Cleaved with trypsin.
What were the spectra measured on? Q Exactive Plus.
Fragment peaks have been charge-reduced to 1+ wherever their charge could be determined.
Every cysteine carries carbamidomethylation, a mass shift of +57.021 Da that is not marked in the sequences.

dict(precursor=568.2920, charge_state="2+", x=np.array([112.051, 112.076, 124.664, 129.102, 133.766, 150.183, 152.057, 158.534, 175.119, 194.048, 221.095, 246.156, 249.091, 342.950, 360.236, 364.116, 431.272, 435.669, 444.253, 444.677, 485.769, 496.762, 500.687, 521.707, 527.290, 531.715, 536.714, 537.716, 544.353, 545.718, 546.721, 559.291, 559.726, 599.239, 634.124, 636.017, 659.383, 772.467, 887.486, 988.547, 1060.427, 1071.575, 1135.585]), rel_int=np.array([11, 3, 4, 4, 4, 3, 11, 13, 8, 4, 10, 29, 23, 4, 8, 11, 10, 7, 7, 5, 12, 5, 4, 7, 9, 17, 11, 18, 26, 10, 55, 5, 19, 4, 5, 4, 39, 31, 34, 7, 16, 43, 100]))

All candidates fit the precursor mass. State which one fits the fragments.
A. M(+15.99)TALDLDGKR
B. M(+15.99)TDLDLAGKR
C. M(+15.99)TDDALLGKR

Candidate B, M(+15.99)TDLDLAGKR. The b and y ion matches total 6 for A, 11 for B and 8 for C.

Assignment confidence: 0.99
Identified fragments:
- 1135.585: precursor
- 659.383: y6
- 887.486: y8
- 772.467: y7
- 544.353: y5
- 249.091: b2
- 485.769: y9-H2O 2+
- 364.116: b3
- 431.272: y4
- 221.095: a2
- 175.119: y1
- 360.236: y3
- 988.547: y9
- 444.253: y8 2+
- 559.291: precursor-H2O 2+